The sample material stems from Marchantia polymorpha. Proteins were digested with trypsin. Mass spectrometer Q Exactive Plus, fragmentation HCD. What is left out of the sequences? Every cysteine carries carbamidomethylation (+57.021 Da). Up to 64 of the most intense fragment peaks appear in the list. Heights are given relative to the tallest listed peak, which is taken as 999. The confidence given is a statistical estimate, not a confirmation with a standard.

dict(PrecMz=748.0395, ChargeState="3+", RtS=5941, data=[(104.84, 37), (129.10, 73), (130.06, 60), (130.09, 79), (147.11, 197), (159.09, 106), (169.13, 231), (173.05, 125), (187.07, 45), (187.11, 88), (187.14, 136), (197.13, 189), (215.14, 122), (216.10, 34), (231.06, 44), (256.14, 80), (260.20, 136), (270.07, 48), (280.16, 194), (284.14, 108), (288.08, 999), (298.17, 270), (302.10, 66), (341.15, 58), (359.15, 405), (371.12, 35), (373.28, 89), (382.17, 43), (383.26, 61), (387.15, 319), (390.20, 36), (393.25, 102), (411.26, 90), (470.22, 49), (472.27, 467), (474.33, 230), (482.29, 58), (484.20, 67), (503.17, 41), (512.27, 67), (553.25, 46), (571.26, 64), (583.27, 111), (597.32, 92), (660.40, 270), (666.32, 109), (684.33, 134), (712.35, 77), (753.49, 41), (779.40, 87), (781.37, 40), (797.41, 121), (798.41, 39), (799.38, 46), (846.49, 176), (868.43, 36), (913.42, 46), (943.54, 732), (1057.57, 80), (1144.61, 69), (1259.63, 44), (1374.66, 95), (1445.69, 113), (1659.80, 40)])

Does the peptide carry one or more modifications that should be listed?
Yes. Modification entry: deamidation on N1.

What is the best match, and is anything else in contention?
N[+0.9840]GDVPVTIADDSNPWWTLLK [confident]

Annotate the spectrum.
b3 at 288.08; y7 at 943.54; y7^2 at 472.27; a4 at 359.15; b4 at 387.15; internal PVT at 298.17; y5 at 660.40; internal VP-CO at 169.13; y4 at 474.33; y1 at 147.11; internal PVT-H2O at 280.16; internal VP at 197.13; y6 at 846.49; y3^2 at 187.14; y2 at 260.20; b2 at 173.05; internal TI at 215.14; y12 at 1445.69; b6 at 583.27; internal PW at 284.14; imm(W) at 159.09; y11 at 1374.66; internal PVTIAD at 597.32; internal PVTI at 411.26; y3 at 373.28; b8-H2O at 779.40; internal PW-CO at 256.14; y8 at 1057.57; y1-NH3 at 130.09; y1-H2O at 129.10; y9 at 1144.61; b5 at 484.20; internal ADD at 302.10; internal PWWT at 571.26; internal PVTIA at 482.29; b3-H2O at 270.07; internal AD at 187.07; internal DD at 231.06; y10 at 1259.63

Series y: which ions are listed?
y1, y2, y3, y4, y5, y6, y7, y8, y9, y10, y11 and y12.

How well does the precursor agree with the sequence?
A theoretical m/z of 748.0391 puts the error at +0.6 ppm.